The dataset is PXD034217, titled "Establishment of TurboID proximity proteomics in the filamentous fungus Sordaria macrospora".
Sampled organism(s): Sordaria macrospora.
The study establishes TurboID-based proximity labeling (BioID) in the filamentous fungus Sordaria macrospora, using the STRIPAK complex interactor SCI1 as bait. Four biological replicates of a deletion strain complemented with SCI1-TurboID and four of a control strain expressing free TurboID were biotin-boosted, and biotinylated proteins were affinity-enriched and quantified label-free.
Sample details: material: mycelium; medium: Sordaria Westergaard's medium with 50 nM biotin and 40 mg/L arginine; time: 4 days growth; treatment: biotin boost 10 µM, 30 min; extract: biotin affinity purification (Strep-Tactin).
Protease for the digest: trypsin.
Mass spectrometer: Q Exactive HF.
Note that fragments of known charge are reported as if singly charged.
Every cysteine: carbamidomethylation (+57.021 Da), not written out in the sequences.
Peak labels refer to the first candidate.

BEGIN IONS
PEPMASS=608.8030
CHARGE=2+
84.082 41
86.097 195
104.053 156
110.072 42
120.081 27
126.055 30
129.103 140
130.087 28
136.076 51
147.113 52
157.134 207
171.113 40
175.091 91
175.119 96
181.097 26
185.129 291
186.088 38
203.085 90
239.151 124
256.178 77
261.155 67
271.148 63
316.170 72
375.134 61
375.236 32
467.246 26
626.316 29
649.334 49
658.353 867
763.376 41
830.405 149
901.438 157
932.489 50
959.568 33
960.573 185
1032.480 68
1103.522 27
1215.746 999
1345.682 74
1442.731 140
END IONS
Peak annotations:
175.119,y(1) +R
375.236,y(3) +IS
658.353,y(6) +PGE
830.405,y(8) +GD
901.438,y(9) +A
1032.480,y(10) +M
1103.522,y(11) +A
185.129,b(2) +LA
316.170,b(3) +M
157.134,a(2)
175.091,internal AM-CO
203.085,internal AM
375.134,internal MAGD
86.097,Imm-L/I
104.053,Imm-M
Candidate peptides:
1. LAMAGDPGEISR (high, 99%)
Mods: none
Precursor mass error: -0.3 ppm
Share of listed intensity explained: 51%
Bond coverage: 7 of 11
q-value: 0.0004
From protein: Endoplasmic reticulum transmembrane protein (SMACR_05764, A0A8S8ZNT9)
Species: Sordaria macrospora
Residues the ladder does not order: G5-D6, P7-E9, I10-S11